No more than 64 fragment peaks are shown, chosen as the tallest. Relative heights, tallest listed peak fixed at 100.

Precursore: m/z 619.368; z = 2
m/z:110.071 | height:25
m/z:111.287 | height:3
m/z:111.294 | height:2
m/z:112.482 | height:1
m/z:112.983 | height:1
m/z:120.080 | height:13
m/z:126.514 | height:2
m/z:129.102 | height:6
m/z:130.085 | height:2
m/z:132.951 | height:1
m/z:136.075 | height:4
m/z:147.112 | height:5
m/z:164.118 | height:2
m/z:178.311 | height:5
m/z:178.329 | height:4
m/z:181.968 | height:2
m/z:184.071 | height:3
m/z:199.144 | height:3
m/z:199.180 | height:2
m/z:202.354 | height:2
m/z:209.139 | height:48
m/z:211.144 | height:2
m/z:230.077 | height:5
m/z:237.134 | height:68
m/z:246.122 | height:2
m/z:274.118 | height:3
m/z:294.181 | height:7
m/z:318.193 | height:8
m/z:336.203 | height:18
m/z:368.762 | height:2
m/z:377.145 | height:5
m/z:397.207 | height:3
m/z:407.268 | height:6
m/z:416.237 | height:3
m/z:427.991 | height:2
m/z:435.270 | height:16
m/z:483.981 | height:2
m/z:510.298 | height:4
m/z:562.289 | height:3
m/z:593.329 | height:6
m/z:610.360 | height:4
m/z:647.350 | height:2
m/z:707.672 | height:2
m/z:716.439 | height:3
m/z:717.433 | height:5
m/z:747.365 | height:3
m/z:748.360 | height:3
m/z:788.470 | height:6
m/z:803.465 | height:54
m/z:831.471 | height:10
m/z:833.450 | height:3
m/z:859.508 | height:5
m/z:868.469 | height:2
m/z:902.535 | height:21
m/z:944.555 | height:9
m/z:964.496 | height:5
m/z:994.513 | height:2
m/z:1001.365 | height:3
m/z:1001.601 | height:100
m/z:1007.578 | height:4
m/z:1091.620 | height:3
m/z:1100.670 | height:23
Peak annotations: 147.112 y_1 | 294.181 y_2 | 407.268 y_3 | 593.329 y_5 | 803.465 y_7 | 902.535 y_8 | 1001.601 y_9 | 1100.670 y_10 | 237.134 b_2 | 336.203 b_3 | 435.270 b_4 | 831.471 b_8 | 416.237 b_8(2+) | 944.555 b_9 | 1091.620 b_10 | 129.102 y_1-H2O | 130.085 y_1-NH3 | 318.193 b_3-H2O | 209.139 a_2 | 610.360 precursor-H2O(2+) | 199.144 internal VV | 211.144 internal PI | 397.207 internal PIGE | 110.071 imm H | 120.080 imm F
Possible peptides:
1) HVVVPIGELFK (0.99)
Modified residues: none; Cleavages seen: 8 of 10; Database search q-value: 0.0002; Precursor neutral mass: 1236.721 Da

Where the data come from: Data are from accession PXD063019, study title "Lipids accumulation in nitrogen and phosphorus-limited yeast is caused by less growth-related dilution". Organisms in this study: Yarrowia lipolytica and Rhodotorula toruloides. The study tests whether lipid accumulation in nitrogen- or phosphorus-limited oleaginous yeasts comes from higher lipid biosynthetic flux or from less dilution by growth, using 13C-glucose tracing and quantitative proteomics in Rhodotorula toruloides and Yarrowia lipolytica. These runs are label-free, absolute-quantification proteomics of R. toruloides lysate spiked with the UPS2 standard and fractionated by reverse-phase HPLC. Conditions of this sample: strain: IFO0880; material: cells; method: label-free data-dependent acquisition, Orbitrap Fusion Lumos. The sample was digested using trypsin. Fragmentation method: HCD.